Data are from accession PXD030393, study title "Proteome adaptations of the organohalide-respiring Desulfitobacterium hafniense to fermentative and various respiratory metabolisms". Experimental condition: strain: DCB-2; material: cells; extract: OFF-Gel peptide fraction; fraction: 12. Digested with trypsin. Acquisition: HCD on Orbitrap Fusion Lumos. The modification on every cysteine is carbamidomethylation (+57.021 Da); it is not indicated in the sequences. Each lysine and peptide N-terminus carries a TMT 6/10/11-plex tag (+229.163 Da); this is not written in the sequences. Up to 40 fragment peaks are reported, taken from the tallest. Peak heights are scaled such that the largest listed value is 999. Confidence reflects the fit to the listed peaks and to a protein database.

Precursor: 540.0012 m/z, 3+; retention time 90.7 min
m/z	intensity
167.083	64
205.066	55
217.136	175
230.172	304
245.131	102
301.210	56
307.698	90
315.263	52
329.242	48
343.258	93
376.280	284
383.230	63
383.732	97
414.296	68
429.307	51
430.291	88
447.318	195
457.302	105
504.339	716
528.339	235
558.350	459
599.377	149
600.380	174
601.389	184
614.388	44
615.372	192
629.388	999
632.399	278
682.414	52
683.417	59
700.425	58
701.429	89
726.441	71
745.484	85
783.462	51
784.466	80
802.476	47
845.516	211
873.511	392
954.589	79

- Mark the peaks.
  int(PF-CO) = 217.136; intact tag = 230.172; int(PF) = 245.131; a1 = 315.263; b1 = 343.258; y1 = 376.280; y2-H2O = 429.307; b2 = 430.291; y2 = 447.318; y3 = 504.339; b3 = 558.350; a4 = 601.389; y4-H2O = 614.388; y4-NH3 = 615.372; b4 = 629.388; y4 = 632.399; b5 = 726.441; y5 = 745.484; a6 = 845.516; b6 = 873.511

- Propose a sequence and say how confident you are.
  ISQAPFLQGAK
Probability correct: 99%
Alternative assignments: nothing close

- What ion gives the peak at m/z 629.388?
  Peak m/z 629.388 -> b4: the first 4 residues (ISQA), charge 1+.

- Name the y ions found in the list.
  y1, y2, y3, y4 and y5.